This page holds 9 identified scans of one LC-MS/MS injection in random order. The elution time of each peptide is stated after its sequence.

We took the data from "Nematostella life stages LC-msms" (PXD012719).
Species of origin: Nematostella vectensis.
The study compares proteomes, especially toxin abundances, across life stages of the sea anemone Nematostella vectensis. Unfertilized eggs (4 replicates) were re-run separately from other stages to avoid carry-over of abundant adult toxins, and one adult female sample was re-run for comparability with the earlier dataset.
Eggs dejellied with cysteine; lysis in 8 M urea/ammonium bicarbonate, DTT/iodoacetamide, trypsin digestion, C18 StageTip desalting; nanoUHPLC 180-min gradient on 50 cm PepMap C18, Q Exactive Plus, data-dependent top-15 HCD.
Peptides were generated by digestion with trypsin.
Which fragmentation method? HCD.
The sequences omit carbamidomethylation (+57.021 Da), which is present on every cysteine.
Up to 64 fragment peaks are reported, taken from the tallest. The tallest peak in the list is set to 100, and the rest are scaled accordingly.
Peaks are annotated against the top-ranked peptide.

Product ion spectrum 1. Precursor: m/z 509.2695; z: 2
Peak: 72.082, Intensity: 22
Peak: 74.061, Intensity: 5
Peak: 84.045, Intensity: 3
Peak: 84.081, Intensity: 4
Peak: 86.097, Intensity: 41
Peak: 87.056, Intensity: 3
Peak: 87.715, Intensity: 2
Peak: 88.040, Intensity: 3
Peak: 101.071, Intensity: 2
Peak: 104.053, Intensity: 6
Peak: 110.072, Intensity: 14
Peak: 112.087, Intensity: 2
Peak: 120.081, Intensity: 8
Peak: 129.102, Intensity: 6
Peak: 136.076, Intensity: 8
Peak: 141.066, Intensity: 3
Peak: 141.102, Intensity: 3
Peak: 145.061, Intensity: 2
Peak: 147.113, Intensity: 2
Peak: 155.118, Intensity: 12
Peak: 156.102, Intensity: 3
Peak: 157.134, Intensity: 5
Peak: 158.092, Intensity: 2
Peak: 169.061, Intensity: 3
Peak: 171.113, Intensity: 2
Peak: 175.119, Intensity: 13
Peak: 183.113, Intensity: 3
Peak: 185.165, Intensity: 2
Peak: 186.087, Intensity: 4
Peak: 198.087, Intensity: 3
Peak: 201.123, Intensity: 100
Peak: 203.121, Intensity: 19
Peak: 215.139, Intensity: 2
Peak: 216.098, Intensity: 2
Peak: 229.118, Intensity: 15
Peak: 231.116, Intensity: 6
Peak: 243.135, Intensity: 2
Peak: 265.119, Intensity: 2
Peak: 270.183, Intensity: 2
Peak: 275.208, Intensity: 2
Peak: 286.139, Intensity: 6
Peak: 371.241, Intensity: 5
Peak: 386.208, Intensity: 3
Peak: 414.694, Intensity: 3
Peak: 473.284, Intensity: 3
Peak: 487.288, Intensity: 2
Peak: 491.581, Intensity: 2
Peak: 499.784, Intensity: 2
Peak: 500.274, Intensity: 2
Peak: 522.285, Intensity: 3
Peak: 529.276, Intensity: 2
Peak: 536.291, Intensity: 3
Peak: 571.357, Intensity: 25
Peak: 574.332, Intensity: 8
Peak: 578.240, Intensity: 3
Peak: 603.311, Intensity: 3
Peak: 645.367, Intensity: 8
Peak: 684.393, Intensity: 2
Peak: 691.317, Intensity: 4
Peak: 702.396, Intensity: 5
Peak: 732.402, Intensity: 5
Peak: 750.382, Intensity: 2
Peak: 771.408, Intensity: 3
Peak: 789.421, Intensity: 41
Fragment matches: y1 (175.119), y4 (473.284), y5 (574.332), y6 (645.367), y7 (732.402), y8 (789.421), b2 (229.118), b3 (286.139), y1-NH3 (158.092), y8-H2O (771.408), y8-H2O²⁺ (386.208), a1 (88.040), a2 (201.123), internal GS (145.061), internal IG (171.113), internal NA (186.087), internal TN-H2O (198.087), internal TN (216.098), imm T (74.061), imm L/I (86.097), imm N (87.056), imm R-NH3 (112.087)
Possible sequences:
#1 DIGSATNALR | 99%
Eluted at 60.7 min

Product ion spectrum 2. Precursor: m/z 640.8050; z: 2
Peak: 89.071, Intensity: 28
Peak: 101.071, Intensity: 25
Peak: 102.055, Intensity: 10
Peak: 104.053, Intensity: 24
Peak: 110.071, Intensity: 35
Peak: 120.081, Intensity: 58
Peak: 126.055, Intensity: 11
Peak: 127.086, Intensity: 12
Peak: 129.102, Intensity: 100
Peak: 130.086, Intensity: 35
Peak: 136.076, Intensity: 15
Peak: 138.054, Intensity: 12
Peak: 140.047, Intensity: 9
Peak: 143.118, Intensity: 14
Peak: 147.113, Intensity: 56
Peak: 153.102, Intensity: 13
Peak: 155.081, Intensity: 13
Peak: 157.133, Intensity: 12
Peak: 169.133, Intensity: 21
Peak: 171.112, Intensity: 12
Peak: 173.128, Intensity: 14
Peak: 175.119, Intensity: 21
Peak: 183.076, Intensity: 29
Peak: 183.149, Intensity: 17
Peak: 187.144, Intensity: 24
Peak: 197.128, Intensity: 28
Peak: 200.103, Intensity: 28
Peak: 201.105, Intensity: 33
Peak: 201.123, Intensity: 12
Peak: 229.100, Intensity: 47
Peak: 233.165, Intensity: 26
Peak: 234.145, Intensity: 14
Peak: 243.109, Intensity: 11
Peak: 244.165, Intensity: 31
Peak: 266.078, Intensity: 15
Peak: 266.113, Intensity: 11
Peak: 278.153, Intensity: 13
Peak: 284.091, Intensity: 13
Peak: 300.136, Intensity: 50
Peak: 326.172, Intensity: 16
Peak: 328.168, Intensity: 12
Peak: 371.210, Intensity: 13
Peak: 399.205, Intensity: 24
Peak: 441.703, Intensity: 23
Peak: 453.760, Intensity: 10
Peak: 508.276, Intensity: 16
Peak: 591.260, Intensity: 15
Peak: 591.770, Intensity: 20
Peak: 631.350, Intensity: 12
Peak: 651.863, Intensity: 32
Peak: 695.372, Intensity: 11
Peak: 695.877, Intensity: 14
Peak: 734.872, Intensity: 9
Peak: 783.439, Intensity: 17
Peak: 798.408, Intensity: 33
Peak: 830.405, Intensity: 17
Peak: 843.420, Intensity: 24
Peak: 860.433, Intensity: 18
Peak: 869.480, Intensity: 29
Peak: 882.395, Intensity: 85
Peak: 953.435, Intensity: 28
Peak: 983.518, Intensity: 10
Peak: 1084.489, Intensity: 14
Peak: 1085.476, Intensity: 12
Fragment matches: y1 (147.113), y2 (278.153), y8 (882.395), y8²⁺ (441.703), y9 (953.435), b2 (197.128), b3 (328.168), b4 (399.205), y1-H2O (129.102), y1-NH3 (130.086), a2 (169.133), a4 (371.210), internal PMA (300.136), imm E (102.055), imm M (104.053), imm Y (136.076)
Possible sequences:
#1 VPMAPGYSAEMK | 99%
Eluted at 64.6 min

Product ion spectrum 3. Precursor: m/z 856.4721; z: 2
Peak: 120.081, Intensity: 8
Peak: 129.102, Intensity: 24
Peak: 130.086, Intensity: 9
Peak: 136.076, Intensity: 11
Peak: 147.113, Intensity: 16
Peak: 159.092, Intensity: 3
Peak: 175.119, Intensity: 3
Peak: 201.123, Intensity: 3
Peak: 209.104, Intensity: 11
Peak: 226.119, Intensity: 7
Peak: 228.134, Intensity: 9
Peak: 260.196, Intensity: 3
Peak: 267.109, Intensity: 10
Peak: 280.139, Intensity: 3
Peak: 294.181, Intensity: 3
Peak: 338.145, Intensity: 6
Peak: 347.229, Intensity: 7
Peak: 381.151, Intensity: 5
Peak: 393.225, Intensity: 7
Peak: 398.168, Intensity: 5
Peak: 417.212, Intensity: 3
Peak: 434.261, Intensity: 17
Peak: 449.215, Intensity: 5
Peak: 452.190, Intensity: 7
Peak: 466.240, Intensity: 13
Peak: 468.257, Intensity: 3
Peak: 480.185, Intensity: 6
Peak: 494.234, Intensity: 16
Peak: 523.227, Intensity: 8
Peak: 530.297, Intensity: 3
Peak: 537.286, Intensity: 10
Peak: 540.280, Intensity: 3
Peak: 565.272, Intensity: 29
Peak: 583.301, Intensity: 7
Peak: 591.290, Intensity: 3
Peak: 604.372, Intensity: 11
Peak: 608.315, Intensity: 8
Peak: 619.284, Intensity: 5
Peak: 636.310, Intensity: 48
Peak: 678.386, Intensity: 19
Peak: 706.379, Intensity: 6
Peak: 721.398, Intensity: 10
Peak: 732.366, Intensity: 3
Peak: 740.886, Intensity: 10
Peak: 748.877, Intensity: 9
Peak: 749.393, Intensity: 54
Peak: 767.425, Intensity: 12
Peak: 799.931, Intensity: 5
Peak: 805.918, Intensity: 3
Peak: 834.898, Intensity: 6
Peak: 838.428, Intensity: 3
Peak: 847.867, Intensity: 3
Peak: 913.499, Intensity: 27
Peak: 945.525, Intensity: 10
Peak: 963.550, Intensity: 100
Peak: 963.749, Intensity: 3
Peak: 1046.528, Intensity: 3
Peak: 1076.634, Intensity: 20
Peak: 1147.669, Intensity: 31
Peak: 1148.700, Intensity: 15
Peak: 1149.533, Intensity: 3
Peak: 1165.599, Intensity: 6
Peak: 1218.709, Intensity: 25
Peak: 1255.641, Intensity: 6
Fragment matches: y1 (147.113), y2 (260.196), y3 (347.229), y4 (434.261), y7 (767.425), y9 (963.550), y10 (1076.634), y11 (1147.669), y12 (1218.709), y13²⁺ (678.386), y15²⁺ (799.931), b2 (228.134), b4 (494.234), b5 (565.272), b6 (636.310), b7 (749.393), b11 (1165.599), b11²⁺ (583.301), y1-H2O (129.102), y1-NH3 (130.086), b6-NH3 (619.284), b7-NH3 (732.366), a4 (466.240), a6 (608.315), a7 (721.398), internal IS (201.123), internal HA (209.104), internal EH (267.109), internal HAA (280.139), internal EHA (338.145), internal NEH (381.151), internal HAAI (393.225), internal PVYG (417.212), internal NEHA (452.190), internal PVYGI (530.297), imm Y (136.076)
Possible sequences:
#1 INEHAAIPVYGISSLK | 99%
Eluted at 80.9 min

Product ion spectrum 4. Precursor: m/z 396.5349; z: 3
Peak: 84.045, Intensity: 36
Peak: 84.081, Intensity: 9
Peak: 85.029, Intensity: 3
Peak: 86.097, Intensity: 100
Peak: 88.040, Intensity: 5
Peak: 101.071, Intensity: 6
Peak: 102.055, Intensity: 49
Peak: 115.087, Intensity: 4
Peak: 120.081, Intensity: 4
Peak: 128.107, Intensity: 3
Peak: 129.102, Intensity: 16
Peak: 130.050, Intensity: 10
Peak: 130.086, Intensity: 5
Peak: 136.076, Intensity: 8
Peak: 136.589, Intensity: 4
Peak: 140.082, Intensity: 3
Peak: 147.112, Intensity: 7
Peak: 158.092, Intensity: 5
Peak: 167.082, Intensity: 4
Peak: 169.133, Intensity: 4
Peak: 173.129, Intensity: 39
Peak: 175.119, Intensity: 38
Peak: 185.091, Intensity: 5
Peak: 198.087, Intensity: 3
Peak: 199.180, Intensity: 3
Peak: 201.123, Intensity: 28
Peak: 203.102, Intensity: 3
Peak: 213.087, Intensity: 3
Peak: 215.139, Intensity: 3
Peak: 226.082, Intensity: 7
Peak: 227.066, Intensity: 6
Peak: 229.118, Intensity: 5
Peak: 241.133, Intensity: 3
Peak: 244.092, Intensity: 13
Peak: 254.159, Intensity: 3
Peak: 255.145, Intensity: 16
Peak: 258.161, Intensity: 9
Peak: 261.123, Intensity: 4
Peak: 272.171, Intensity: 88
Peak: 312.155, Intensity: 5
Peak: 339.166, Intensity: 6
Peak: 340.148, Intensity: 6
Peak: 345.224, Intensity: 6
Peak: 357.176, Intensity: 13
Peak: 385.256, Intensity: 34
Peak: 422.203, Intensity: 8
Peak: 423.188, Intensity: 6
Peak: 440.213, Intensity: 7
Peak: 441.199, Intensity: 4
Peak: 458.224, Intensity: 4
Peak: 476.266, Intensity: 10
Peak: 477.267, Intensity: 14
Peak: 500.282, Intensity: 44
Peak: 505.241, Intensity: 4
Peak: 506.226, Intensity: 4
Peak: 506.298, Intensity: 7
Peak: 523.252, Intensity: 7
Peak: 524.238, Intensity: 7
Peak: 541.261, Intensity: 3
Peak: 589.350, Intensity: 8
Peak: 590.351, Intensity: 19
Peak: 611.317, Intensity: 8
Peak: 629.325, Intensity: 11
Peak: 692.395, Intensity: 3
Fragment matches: y1 (175.119), y2 (272.171), y2²⁺ (136.589), y3 (385.256), y4 (500.282), y5 (629.325), b2 (244.092), b3 (357.176), b4 (458.224), y1-NH3 (158.092), y2-H2O (254.159), y2-NH3 (255.145), y5-H2O (611.317), b2-H2O (226.082), b2-NH3 (227.066), b3-H2O (339.166), b3-NH3 (340.148), b4-H2O (440.213), b4-NH3 (441.199), b5-H2O (541.261), a1 (101.071), internal TT-H2O (185.091), internal DL-CO (201.123), internal TT (203.102), internal LT (215.139), internal DL (229.118), imm E-H2O (84.045), imm L/I (86.097), imm D (88.040), imm E (102.055)
Possible sequences:
#1 QDLTTEDIPR | 99%
Eluted at 64.6 min

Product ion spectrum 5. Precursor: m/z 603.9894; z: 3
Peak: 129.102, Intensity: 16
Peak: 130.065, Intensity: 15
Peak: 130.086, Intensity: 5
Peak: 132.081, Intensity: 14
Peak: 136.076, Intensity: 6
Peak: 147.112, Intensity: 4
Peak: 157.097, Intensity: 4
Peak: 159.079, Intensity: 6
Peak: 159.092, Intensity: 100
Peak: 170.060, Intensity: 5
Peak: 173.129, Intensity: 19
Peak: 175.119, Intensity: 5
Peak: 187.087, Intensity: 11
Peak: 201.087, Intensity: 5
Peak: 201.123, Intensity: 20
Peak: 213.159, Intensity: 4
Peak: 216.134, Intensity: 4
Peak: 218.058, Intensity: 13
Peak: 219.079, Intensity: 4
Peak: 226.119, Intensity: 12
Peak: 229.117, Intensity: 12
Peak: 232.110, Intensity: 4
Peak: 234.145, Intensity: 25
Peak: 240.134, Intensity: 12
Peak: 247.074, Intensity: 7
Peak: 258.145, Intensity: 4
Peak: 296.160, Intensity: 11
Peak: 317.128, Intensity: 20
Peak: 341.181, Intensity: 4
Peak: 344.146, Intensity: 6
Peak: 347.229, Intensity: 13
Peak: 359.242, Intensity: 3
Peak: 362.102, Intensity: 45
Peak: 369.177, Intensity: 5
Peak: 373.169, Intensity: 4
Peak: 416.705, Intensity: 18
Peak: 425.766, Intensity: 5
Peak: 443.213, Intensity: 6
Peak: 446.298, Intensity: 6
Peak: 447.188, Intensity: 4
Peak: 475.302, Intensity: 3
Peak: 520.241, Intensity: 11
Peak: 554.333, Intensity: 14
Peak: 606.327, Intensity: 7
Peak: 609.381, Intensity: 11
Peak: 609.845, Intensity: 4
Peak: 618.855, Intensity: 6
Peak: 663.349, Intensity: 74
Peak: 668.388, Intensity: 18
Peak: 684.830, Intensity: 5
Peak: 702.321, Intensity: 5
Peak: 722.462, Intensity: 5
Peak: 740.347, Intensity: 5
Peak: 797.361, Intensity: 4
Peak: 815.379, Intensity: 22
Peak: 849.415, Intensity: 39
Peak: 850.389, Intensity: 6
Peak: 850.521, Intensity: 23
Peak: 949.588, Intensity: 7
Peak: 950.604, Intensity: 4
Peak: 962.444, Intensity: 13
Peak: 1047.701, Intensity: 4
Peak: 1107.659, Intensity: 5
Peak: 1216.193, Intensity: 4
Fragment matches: y1 (175.119), y3 (359.242), y5 (609.381), y6 (722.462), y8 (850.521), y8²⁺ (425.766), y9 (949.588), y9²⁺ (475.302), y11 (1107.659), y11²⁺ (554.333), y12²⁺ (618.855), y13²⁺ (668.388), b2 (247.074), b3 (362.102), y12-H2O²⁺ (609.845), a2 (219.079), internal GTV-H2O (240.134), internal GTV (258.145), internal DDI (344.146), internal DDIV (443.213)
Possible sequences:
#1 MDDIVEGTVGALHILAR | 99%
Eluted at 116.4 min

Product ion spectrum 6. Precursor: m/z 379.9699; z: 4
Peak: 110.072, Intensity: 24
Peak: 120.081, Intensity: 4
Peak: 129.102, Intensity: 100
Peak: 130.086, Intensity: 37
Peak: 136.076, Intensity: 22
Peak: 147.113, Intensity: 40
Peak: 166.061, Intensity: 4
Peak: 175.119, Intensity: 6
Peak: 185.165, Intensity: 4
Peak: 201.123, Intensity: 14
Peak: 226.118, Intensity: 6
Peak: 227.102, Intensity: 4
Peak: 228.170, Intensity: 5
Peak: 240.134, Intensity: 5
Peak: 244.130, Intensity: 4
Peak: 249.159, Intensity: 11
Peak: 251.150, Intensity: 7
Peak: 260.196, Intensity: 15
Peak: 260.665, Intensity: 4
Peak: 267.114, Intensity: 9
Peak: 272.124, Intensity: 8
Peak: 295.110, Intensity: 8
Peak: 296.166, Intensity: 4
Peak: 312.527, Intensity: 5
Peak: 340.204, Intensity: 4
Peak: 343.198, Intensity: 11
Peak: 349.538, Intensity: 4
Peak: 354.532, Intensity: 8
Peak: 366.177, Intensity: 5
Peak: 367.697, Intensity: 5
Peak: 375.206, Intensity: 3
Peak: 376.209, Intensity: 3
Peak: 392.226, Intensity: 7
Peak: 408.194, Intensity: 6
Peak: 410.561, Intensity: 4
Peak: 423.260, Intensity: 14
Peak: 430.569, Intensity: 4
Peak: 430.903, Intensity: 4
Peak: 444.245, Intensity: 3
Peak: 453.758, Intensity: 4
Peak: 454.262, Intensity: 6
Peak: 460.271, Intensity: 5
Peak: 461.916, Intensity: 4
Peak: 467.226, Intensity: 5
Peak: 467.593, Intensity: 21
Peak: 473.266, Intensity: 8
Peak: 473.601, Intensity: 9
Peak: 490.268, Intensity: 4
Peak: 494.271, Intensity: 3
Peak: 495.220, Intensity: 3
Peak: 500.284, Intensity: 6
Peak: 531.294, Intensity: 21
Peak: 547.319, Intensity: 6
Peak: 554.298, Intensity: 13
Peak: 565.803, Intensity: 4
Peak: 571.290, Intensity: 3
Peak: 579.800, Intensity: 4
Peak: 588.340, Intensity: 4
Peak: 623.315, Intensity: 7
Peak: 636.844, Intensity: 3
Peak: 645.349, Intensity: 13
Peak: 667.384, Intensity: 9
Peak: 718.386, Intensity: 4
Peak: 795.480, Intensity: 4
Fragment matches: y1 (147.113), y2 (260.196), y3 (423.260), y4 (554.298), y5 (667.384), y6 (795.480), y8²⁺ (531.294), y8³⁺ (354.532), y9³⁺ (392.226), y10²⁺ (645.349), y10³⁺ (430.569), y11³⁺ (473.266), b2 (228.170), b3 (343.198), y1-H2O (129.102), y1-NH3 (130.086), y7-H2O²⁺ (453.758), internal KD (244.130), internal IH (251.150), internal MY-CO (267.114), internal MY (295.110), internal DIH (366.177), internal IMY (408.194), internal KDIH (494.271), internal DIHE (495.220), imm H (110.072), imm Y (136.076), y10³⁺+i (430.903), y11³⁺+i (473.601)
Possible sequences:
#1 VKDIHEKIMYIK | 99%
Eluted at 50.2 min

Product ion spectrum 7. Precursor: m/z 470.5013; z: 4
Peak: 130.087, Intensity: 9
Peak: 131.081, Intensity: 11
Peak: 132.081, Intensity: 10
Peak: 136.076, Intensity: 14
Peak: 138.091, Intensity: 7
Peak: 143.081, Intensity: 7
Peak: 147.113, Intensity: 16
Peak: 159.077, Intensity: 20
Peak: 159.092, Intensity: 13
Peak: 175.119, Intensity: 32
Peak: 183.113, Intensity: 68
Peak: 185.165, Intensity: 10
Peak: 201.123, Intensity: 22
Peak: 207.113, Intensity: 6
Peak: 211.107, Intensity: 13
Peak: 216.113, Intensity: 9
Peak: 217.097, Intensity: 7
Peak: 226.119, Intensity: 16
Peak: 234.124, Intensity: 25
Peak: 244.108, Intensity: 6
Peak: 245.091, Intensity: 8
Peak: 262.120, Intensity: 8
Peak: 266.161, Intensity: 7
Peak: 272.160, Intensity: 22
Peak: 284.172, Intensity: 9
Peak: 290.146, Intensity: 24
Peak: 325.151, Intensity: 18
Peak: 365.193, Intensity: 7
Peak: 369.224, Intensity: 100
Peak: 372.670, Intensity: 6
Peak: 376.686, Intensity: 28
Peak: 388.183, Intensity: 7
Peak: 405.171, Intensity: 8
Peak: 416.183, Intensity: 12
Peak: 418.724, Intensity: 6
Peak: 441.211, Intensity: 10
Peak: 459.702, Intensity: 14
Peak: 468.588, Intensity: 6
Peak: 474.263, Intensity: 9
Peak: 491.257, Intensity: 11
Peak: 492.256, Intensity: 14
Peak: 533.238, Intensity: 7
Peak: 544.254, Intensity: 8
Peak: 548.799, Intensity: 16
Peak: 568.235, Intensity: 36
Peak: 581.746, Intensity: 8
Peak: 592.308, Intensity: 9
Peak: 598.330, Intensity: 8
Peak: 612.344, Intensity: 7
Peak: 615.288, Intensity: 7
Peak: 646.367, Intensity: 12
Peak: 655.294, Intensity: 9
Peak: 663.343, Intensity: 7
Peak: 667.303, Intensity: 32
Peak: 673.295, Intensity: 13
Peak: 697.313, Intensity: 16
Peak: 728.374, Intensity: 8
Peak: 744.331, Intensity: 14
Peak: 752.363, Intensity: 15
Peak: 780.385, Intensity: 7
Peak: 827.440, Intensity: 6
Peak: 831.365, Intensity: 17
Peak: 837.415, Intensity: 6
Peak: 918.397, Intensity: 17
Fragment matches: y1 (175.119), y3 (369.224), y5 (612.344), y7²⁺ (418.724), y8²⁺ (492.256), y9²⁺ (548.799), y10²⁺ (598.330), y12³⁺ (474.263), b2 (159.077), b4 (388.183), b5-H2O (441.211), b7-NH3 (667.303), a2 (131.081)
Possible sequences:
#1 ASQTAPQVLFSHKDPPR | 99%
Likely interfering peptide: EVNFSSAEEMHK/3 at m/z 469.88, with y1 (147.113), y2 (284.172), y4 (544.254), y5 (673.295), y6 (744.331), y7 (831.365), y8 (918.397)
Eluted at 53.2 min

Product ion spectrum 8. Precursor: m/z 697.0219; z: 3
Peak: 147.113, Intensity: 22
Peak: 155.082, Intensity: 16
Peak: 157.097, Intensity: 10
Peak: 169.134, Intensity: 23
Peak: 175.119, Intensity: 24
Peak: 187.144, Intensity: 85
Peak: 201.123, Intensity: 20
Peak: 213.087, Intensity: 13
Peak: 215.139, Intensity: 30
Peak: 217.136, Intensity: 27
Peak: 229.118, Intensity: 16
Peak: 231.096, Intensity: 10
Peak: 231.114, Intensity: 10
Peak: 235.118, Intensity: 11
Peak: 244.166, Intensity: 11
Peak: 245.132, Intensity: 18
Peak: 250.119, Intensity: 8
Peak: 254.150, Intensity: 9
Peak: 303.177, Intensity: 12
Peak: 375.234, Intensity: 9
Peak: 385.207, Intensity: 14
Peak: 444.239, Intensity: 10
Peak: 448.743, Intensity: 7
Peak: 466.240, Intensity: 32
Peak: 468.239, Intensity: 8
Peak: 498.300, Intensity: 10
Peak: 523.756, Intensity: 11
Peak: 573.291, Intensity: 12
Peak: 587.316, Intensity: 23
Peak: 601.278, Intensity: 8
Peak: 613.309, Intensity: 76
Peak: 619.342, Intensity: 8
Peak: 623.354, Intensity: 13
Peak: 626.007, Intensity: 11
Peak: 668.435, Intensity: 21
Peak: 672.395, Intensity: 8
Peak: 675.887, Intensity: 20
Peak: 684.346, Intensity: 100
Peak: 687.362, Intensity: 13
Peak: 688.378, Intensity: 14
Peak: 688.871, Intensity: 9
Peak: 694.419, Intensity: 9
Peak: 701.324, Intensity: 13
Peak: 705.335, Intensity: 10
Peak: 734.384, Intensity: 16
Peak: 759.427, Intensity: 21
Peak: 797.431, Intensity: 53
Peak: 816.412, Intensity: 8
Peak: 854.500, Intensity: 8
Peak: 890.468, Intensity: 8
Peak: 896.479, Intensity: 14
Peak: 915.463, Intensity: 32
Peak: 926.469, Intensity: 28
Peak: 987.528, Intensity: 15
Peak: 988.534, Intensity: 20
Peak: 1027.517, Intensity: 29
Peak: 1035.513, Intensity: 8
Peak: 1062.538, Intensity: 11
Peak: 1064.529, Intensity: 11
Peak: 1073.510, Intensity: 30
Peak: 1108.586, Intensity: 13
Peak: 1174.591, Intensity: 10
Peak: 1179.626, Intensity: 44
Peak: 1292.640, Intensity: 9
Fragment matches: y1 (175.119), y2 (303.177), y3 (466.240), y4 (613.309), y5 (684.346), y6 (797.431), y7 (926.469), y8 (1027.517), y9 (1174.591), b2 (229.118), b7 (705.335), b9 (915.463), b10 (1062.538), b12 (1292.640), b11-H2O²⁺ (573.291), a2 (201.123)
Possible sequences:
#1 VEPHANGPLFTELAFYQR | 99%
Eluted at 102.1 min

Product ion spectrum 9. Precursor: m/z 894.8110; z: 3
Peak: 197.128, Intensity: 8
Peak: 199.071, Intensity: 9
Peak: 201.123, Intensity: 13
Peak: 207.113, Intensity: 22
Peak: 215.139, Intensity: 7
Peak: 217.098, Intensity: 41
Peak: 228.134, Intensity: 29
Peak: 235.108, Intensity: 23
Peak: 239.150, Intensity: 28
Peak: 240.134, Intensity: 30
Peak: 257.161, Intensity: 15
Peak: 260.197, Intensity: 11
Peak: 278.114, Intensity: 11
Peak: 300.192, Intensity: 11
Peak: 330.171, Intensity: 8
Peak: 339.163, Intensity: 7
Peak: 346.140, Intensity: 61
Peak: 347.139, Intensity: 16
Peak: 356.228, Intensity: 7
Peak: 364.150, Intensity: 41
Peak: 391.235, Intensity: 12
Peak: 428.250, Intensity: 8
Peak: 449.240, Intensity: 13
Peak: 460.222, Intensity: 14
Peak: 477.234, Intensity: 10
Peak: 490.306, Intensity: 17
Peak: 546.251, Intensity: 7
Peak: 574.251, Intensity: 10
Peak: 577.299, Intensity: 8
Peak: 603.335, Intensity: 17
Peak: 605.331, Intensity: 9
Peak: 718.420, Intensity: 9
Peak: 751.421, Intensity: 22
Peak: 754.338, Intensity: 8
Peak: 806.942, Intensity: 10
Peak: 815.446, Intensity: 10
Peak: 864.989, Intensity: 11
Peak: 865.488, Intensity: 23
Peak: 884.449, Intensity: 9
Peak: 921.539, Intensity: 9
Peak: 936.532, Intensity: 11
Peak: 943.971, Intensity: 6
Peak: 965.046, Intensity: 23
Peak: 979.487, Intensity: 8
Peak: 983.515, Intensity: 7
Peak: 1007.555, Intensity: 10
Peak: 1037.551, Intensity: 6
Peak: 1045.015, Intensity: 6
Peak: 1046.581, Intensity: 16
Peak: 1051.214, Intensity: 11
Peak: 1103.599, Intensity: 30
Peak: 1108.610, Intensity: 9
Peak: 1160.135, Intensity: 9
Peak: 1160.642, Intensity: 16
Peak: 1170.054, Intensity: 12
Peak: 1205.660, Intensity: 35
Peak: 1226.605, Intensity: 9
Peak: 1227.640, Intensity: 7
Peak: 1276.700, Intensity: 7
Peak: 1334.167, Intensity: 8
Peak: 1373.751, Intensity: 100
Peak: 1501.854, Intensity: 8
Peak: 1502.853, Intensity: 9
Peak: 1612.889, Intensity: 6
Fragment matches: y2 (260.197), y3 (391.235), y4 (490.306), y5 (605.331), y6 (718.420), y7 (865.488), y8 (936.532), y9 (1007.555), y10 (1108.610), y11 (1205.660), y11²⁺ (603.335), y12 (1276.700), y13 (1373.751), y14 (1501.854), y14²⁺ (751.421), y15²⁺ (815.446), y16²⁺ (864.989), y17²⁺ (921.539), y18²⁺ (965.046), y19²⁺ (1046.581), y20²⁺ (1103.599), y21²⁺ (1160.135), b2 (235.108), b3 (364.150), b4 (477.234), b6 (754.338), y15-NH3 (1612.889), y15-NH3²⁺ (806.942), b2-H2O (217.098), b3-H2O (346.140), b5-NH3 (574.251), a2 (207.113), a4 (449.240), internal SL (201.123), internal IN (228.134), internal QK (257.161), internal NY (278.114), internal SLV (300.192), internal VQK (356.228), internal SLVQ (428.250), y21²⁺+i (1160.642), y14+i (1502.853)
Possible sequences:
#1 FSEINYSLVQKPAPTAAFLDVMIK | 99%
Eluted at 121.5 min